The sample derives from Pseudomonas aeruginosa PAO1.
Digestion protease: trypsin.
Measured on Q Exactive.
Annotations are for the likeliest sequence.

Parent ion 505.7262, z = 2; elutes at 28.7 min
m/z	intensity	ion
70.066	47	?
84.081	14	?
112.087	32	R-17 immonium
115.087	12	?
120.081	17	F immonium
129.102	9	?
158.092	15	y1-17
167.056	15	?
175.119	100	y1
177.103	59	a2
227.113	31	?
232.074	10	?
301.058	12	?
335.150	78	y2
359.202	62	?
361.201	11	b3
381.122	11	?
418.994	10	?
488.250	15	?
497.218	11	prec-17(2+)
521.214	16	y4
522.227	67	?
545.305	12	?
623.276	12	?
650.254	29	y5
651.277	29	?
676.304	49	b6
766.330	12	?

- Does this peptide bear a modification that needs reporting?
  The answer is yes: carbamidomethylation on C7.

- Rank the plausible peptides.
  1) GFREGEC(cam)R	0.98
Another precursor seems to contribute: SRYDEPSR/2 at m/z 505.24, with y3 359.202, y4 488.250, b4 522.227, b5 651.277